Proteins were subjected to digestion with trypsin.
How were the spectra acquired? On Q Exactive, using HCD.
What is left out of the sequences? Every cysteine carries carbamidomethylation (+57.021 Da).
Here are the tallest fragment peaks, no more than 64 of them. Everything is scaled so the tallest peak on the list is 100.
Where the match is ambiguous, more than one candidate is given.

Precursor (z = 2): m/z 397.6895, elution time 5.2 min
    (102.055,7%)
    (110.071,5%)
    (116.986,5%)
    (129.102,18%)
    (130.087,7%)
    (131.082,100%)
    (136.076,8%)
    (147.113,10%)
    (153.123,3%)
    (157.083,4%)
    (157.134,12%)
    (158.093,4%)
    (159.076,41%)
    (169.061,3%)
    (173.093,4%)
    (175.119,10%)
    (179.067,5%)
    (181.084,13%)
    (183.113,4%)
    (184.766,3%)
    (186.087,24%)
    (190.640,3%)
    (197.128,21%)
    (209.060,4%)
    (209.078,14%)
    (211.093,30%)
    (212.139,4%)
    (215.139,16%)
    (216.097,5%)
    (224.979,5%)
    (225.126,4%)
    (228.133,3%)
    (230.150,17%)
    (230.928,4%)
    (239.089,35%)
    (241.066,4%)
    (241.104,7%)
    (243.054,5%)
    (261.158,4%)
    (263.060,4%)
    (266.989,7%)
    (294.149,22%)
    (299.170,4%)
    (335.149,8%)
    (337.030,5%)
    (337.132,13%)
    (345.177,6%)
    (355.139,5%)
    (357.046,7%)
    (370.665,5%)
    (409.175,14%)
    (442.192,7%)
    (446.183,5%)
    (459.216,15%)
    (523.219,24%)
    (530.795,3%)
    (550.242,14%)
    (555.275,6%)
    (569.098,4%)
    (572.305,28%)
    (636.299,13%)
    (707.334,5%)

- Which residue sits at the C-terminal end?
  Residue: lysine (K).

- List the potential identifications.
  SALNDM(ox)K
Conf.: 99%
Competing matches: none found

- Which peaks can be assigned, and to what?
  129.102 = y1-H2O | 130.087 = y1-NH3 | 131.082 = a2 | 147.113 = y1 | 159.076 = b2 | 230.150 = y2-CH4SO | 294.149 = y2 | 299.170 = internal ALN | 345.177 = y3-CH4SO | 409.175 = y3 | 523.219 = y4 | 572.305 = y5-CH4SO | 636.299 = y5 | 707.334 = y6

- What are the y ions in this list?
  y1, y2, y3, y4, y5 and y6.

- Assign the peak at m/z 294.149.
  For m/z 294.149, the assignment is y2: the last 2 residues (MK), charge 1+.